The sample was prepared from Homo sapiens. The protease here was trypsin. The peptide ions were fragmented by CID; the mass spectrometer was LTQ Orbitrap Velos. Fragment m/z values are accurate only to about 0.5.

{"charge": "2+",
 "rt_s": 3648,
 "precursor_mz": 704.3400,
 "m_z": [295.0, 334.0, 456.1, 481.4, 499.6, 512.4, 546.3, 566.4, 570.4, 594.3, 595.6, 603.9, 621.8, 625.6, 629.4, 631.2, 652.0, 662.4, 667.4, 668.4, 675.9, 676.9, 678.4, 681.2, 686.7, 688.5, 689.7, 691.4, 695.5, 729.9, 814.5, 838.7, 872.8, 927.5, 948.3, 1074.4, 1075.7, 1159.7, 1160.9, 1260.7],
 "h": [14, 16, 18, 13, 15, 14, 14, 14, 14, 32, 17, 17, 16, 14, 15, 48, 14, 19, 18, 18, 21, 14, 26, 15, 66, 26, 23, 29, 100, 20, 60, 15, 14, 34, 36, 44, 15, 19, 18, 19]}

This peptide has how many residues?
The peptide has 12 residues.

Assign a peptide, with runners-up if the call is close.
GYIFIDEAHITE (99%)

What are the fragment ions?
b4 at 481.4, a5 at 566.4, y5 at 570.4, b5 or y10(2+) at 594.3, b11(2+) at 631.2, y11(2+) at 675.9, b6-H2O at 691.4, prec-H2O(2+) at 695.5, y7 at 814.5, y8 at 927.5, y9 at 1074.4, b10 at 1159.7, b11 at 1260.7